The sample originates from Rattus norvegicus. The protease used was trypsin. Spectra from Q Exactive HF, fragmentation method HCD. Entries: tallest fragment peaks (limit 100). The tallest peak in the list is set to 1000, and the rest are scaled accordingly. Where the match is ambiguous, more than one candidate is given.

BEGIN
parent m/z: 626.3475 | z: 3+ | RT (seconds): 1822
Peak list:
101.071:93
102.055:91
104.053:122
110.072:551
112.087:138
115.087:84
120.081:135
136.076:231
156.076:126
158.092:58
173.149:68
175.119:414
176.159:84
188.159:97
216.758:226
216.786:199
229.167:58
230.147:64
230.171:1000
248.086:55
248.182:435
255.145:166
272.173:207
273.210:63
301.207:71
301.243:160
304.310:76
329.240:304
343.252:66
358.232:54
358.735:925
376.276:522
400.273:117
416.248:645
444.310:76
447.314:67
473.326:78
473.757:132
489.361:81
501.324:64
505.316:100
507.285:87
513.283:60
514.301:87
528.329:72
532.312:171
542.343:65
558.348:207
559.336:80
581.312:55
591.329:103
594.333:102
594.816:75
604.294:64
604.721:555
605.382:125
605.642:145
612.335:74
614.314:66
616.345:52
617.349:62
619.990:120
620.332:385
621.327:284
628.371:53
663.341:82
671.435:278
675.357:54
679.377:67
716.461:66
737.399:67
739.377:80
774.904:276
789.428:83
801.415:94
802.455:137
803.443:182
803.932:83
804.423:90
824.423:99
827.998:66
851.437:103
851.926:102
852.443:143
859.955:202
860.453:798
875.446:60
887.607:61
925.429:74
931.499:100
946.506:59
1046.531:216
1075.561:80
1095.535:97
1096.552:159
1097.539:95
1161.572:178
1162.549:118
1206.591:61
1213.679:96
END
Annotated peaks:
- 175.119: y1 +R
- 272.173: y2 +P
- 716.461: y4 +SK(+229.16)
- 358.735: y4 2+
- 416.248: y5 2+ +D
- 946.506: y6 +D
- 473.757: y6 2+
- 1075.561: y7 +E
- 1206.591: y8 +M
- 739.377: y11 2+ +TGL
- 774.904: y12 2+ +A
- 329.240: b1 +(+229.16)-V
- 400.273: b2 +A
- 501.324: b3 +T
- 558.348: b4 +G
- 671.435: b5 +L
- 802.455: b6 +M
- 931.499: b7 +E
- 1046.531: b8 +D
- 1161.572: b9 +D
- 803.443: b11 2+ +SK(+229.16)
- 158.092: y1-NH3
- 255.145: y2-NH3
- 301.243: a1
- 473.326: a3
- 620.332: p-H2O 3+
- 102.055: imm E
- 104.053: imm M
- 112.087: imm R-NH3
- 230.171: cleaved tag
Plausible peptides: {"(+229.16)-VATGLMEDDSK(+229.16)PR": "confident"}
Mods: a TMT 6/10/11-plex tag on the N-terminus and a TMT 6/10/11-plex tag on K11
Formula: C74[13C]8H139N19[15N]2O26S
Monoisotopic mass: 1876.0130 Da
Share of listed intensity explained: 43%
Backbone bonds with an ion: 11 of 12
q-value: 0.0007
Source protein: Ribosomal protein S6 kinase alpha-1 (Rps6ka1, Q63531)
Protein positions: 382-394
Protein's organism: Rattus norvegicus
Neutral mass: 1876.021 Da
Specificity: one end was not made by the enzyme
Residues the ladder does not order: S10-K11